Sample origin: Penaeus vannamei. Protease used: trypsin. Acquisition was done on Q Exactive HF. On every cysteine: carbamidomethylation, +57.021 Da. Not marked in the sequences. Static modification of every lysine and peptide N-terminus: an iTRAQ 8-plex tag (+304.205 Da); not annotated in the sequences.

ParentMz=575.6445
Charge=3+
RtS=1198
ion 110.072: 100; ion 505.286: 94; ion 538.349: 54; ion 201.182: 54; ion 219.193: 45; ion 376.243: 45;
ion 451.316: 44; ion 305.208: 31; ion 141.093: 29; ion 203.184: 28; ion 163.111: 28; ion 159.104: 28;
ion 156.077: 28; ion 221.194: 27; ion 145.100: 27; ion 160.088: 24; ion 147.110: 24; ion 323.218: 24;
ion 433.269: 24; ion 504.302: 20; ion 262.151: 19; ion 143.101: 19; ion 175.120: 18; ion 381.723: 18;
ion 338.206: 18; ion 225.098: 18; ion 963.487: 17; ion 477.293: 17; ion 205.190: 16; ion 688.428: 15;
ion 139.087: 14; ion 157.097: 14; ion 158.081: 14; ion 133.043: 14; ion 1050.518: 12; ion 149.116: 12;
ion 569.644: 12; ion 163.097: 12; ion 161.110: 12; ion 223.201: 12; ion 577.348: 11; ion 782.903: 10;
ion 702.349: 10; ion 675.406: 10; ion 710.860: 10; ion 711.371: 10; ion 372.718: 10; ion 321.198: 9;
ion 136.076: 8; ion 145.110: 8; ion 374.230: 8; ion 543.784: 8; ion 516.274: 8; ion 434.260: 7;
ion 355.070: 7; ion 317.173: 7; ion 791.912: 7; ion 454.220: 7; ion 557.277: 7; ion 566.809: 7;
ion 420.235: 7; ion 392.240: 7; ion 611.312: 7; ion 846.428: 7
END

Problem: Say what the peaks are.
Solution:
451.316	y1 +K
538.349	y2 +S
675.406	y3 +H
338.206	y3^2
381.723	y4^2 +S
611.312	y8^2
433.269	b1 +Q
504.302	b2 +A
688.428	b4 +AL
963.487	b6 +CD
1050.518	b7 +S
372.718	y4-18^2
569.644	p-18^3
110.072	H immonium
133.043	C(cam) immonium

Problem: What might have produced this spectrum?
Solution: {"QAALCDSHSK": "99%"}

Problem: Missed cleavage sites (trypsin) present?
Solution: None present.

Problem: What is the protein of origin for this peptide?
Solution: Serine/threonine-protein phosphatase 2A 55 kDa regulatory subunit B (C7M84_012185, A0A3R7QJL3), residues 198 to 207.

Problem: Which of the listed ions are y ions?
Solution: y1, y2, y3, y4 and y8.

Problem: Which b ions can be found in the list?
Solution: b1, b2, b4, b6 and b7.